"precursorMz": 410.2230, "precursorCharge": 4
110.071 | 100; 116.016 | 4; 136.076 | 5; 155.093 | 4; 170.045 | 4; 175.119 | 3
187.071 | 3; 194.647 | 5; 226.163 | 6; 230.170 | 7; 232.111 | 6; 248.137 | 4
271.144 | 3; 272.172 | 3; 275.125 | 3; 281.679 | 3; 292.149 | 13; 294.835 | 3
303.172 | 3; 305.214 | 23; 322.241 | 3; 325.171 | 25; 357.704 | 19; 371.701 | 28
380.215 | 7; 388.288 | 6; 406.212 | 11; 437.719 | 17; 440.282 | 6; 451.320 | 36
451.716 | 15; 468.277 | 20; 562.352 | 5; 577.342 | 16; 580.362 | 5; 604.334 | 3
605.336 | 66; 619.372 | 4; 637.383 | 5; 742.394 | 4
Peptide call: [+304.2071]-YHHC[+57.0215]VGEK[+304.2071] - very strong, 99%
Modifications: a TMTpro tag on the N-terminus, carbamidomethylation on C4 and a TMTpro tag on K8
Monoisotopic mass: 1636.8641 Da
Precursor error: -0.7 ppm
From protein: 5'(3')-deoxyribonucleotidase, cytosolic type (NT5C, Q8TCD5)
Species: Homo sapiens
Precursor neutral mass: 1636.863 Da
Order not fixed by the main ion series: none
Fragment ions:
m/z 110.071: Imm-H
m/z 136.076: Imm-Y
m/z 187.071: int. GE
m/z 226.163: y1++
m/z 248.137: b3+++
m/z 275.125: int. HH
m/z 281.679: y2-H2O++
m/z 303.172: b2++
m/z 305.214: whole tag
m/z 371.701: b3++
m/z 440.282: a1
m/z 451.320: y1
m/z 451.716: b4++
m/z 468.277: b1
m/z 562.352: y2-H2O
m/z 577.342: a2
m/z 580.362: y2
m/z 605.336: b2
m/z 619.372: y3-H2O
m/z 637.383: y3
m/z 742.394: b3

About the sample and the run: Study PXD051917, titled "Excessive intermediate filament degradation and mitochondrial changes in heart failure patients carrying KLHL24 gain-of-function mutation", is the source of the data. Species of origin: Homo sapiens. Digestion of the proteins employed trypsin. Spectra were recorded on Orbitrap Exploris 480 using HCD fragmentation.